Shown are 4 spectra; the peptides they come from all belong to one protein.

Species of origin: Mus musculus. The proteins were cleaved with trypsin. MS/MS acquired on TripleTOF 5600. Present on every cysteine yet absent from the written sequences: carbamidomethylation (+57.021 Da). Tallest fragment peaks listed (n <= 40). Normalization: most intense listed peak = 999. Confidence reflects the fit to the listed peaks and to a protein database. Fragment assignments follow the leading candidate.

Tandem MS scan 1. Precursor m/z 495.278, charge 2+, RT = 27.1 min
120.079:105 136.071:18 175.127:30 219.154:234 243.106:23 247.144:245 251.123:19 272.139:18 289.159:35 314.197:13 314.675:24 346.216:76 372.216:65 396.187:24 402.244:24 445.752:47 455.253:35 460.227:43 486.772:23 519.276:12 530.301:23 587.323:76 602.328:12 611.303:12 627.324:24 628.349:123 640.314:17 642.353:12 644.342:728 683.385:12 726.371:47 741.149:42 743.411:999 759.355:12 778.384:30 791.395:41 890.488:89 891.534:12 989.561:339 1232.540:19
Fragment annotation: 120.079 (imm F), 243.106 (int. GGQ), 247.144 (b2+), 272.139 (y2-NH3+), 289.159 (y2+), 346.216 (b3+), 372.216 (y7++), 402.244 (y3+), 445.752 (y8++), 486.772 (p-NH3++), 530.301 (y4+), 587.323 (y5+), 627.324 (y6-NH3+), 644.342 (y6+), 683.385 (b7-H2O+), 743.411 (y7+), 890.488 (y8+)
ID: VFVGGQINR, probability 99%

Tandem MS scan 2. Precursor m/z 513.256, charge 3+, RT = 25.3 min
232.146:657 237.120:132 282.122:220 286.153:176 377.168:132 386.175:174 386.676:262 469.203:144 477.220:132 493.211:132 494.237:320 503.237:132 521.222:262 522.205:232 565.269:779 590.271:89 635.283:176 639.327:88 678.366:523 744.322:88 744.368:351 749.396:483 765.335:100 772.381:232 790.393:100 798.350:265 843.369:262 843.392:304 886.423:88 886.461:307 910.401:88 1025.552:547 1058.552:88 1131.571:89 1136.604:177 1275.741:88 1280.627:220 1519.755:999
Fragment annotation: 282.122 (int. GSH), 386.175 (b7-H2O++), 386.676 (b7-NH3++), 494.237 (y4+), 565.269 (y5+), 635.283 (b6-NH3+), 678.366 (y6+), 749.396 (y7+), 843.369 (b8-NH3+), 886.461 (y8+), 1136.604 (y10+), 1280.627 (y12+)
ID: QEGSHLHALAFDGR, probability 99%

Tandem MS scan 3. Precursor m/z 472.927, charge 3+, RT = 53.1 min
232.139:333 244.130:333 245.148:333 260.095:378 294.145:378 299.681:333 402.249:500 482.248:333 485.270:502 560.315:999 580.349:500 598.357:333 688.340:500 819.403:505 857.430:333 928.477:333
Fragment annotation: 232.139 (y2+), 244.130 (b3+), 402.249 (y4+), 485.270 (b5+), 560.315 (y6+), 580.349 (b6-H2O+), 598.357 (b6+), 819.403 (y8+), 928.477 (b9+)
ID: SGVQILMQASGLGR, probability 99%

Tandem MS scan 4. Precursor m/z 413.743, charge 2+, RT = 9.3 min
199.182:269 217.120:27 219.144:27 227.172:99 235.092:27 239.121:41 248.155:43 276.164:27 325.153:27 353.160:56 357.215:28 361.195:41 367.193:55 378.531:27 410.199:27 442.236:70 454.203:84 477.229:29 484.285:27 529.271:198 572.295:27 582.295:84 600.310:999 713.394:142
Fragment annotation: 199.182 (a2+), 227.172 (b2+), 442.236 (y4+), 529.271 (y5+), 582.295 (y6-H2O+), 600.310 (y6+), 713.394 (y7+)
ID: LIASGHTK, probability 99%

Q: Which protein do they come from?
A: Solute carrier family 12 member 3 (Slc12a3, P59158).

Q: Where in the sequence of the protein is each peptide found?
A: QEGSHLHALAFDGR (93-106), LIASGHTK (689-696), SGVQILMQASGLGR (717-730), VFVGGQINR (844-852).

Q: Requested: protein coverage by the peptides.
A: 45 of 1002 residues, which is 4%.